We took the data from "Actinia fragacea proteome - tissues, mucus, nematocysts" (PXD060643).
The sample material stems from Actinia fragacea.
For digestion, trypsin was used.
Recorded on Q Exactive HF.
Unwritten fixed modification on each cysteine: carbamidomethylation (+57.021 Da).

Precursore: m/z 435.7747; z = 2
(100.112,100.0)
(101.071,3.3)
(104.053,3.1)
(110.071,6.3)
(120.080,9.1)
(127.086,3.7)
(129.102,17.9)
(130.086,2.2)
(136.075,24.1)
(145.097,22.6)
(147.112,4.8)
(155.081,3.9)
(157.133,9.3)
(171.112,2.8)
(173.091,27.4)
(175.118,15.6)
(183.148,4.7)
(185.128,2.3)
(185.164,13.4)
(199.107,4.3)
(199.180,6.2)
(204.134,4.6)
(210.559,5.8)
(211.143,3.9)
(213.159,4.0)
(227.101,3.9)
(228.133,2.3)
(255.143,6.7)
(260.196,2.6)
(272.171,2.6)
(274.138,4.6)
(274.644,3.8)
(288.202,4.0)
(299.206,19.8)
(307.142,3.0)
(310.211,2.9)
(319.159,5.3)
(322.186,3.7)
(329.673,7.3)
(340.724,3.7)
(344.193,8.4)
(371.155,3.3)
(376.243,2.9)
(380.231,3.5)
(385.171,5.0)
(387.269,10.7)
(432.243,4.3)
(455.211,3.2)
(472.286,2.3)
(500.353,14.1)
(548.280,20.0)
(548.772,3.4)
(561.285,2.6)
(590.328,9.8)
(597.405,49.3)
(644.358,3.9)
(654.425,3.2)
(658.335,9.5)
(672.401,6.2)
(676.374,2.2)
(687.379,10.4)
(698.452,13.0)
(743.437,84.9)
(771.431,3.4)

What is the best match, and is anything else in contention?
TATPLVLR
Probability: 99%

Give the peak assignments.
a2 = 145.097 | b2-H2O = 155.081 | b2 = 173.091 | y1 = 175.118 | b3 = 274.138 | y2 = 288.202 | y5^2 = 299.206 | internal PLV = 310.211 | y6-H2O^2 = 340.724 | y7-H2O^2 = 376.243 | y3 = 387.269 | y4 = 500.353 | y5 = 597.405 | y6 = 698.452